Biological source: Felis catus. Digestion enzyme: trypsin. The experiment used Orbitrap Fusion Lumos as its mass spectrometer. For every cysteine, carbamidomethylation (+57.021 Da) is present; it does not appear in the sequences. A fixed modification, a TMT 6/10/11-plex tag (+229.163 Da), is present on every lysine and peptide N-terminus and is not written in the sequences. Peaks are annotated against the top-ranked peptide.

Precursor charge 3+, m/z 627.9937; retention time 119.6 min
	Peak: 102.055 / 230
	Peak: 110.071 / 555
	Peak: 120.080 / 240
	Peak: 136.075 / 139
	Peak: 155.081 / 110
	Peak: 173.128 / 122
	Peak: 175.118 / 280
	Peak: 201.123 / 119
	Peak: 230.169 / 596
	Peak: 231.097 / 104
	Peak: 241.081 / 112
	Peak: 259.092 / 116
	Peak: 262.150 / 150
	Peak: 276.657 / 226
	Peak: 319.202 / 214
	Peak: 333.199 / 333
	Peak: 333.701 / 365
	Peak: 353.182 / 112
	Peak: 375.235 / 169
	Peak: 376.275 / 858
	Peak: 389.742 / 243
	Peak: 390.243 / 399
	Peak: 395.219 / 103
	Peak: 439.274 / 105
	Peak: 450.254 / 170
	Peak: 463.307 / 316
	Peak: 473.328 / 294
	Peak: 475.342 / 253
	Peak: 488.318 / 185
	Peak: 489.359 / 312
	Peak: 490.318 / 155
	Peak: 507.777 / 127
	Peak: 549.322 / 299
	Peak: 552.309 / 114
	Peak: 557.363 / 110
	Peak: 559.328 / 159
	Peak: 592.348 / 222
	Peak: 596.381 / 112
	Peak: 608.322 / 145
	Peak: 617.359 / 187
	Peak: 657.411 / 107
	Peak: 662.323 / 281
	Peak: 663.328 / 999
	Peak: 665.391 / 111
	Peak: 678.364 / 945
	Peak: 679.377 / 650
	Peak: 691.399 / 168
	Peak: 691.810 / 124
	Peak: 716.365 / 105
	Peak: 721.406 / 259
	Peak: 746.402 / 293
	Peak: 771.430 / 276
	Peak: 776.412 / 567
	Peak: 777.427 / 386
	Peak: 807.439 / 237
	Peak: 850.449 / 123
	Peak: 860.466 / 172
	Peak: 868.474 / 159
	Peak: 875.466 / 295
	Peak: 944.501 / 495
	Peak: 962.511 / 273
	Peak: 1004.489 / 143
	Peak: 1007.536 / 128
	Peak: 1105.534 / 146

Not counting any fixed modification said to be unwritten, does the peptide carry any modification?
No, none to report.

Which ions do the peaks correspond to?
175.118 [y(1) +R], 262.150 [y(2) +S], 375.235 [y(3) +L], 488.318 [y(4) +L], 617.359 [y(5) +E], 746.402 [y(6) +E], 1004.489 [y(8) +EE], 1105.534 [y(9) +T], 450.254 [b(2) +GY], 549.322 [b(3) +V], 678.364 [b(4) +E], 777.427 [b(5) +V], 860.466 [b(6)-H2O], 102.055 [imm E], 136.075 [imm Y], 230.169 [cleaved tag]

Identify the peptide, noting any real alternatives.
GYVEVTEEEELLSR (high, 99%)

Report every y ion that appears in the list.
y1, y2, y3, y4, y5, y6, y8 and y9.

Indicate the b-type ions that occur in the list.
b2, b3, b4 and b5.

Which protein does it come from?
Carboxylic ester hydrolase (CES2, A0ABI7W7D5), residues 489 to 502.